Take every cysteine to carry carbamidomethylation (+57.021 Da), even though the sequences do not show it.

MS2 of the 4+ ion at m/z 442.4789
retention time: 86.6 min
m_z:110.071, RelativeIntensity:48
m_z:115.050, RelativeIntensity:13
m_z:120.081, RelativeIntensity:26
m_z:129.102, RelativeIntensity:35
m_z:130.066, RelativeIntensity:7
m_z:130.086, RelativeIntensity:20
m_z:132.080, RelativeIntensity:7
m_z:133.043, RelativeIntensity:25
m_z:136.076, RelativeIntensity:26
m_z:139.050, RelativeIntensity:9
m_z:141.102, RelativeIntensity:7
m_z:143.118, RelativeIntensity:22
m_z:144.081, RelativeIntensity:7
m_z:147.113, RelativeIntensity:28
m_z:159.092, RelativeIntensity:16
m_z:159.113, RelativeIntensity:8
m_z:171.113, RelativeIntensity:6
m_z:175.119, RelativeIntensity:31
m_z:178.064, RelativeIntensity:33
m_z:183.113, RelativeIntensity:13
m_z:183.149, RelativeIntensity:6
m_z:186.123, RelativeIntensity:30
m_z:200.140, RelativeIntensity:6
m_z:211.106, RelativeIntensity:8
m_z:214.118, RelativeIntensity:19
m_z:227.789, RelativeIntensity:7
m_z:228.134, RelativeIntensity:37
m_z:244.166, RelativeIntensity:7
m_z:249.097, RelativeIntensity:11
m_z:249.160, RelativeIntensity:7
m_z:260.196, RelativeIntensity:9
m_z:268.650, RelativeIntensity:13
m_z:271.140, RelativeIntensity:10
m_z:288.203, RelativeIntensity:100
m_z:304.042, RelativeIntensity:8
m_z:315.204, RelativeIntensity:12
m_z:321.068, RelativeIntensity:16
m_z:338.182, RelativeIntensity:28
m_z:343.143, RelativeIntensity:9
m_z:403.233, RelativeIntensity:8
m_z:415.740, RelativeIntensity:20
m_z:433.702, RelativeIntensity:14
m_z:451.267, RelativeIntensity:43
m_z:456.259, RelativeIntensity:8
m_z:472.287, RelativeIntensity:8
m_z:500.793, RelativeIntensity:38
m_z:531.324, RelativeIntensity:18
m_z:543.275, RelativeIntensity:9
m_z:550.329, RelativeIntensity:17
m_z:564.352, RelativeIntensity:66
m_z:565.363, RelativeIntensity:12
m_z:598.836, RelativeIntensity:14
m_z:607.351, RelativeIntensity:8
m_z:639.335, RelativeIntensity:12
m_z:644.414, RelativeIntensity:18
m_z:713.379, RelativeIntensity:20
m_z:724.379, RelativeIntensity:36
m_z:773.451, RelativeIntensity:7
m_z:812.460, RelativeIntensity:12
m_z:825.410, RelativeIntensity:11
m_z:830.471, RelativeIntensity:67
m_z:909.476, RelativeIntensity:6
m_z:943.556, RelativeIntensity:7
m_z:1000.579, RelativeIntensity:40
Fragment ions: {"147.113": "y1", "260.196": "y2", "639.335": "y5", "825.410": "y6", "115.050": "b2", "129.102": "y1-H2O", "130.086": "y1-NH3", "110.071": "imm H", "136.076": "imm Y", "159.092": "imm W"}
Shortlist:
1) GGQHALLQHWSEYIK (prob. 90%)
Error: -2.0 ppm
Explained intensity: 17%
Backbone bonds with an ion: 5 of 14
From protein: Cullin-4A (Cul4a, Q3TCH7)
Precursor neutral mass: 1765.886 Da
Order taken from the database: Q3-H9, S11-Y13
Looks chimeric with: INVGIGEIKDIR (3+, m/z 442.93): y1 175.119, b2 228.134, y2 288.203, y4 531.324, y6 773.451, y7 830.471, y8 943.556, y9 1000.579

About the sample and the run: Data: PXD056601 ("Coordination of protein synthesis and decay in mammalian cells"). Sample from Mus musculus. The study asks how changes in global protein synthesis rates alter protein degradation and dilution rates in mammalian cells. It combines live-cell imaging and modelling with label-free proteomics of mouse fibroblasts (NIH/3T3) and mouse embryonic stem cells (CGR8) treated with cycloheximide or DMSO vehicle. The enzyme used for digestion was trypsin. Acquisition details: instrument Orbitrap Exploris 480, fragmentation HCD.